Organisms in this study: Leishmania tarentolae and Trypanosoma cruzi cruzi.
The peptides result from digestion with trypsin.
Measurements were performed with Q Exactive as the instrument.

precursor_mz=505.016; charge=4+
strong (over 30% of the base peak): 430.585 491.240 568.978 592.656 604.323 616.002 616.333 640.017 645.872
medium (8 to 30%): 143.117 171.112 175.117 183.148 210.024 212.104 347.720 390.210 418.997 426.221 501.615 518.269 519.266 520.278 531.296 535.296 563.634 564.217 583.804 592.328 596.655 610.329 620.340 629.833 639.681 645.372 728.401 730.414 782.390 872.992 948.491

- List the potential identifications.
  1. ASAVHRQTPLSQHIGAMGR	firm, 99%

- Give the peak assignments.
    175.117 y1
  212.104 b3-H2O
  426.221 b8++
  491.240 y5
  531.296 b10++
  563.634 y15+++
  583.804 y11++
  596.655 y16+++
  604.323 y6
  620.340 y17+++
  629.833 b12-H2O++
  948.491 b9

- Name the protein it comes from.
  Uncharacterized protein (C3747_55g196c, A0A2V2WU19, Trypanosoma cruzi), residues 86 to 104 (other genes whose proteins hold it: 1).

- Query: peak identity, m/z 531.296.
  At m/z 531.296: b10++, corresponding to the first 10 residues (ASAVHRQTPL), charge 2+.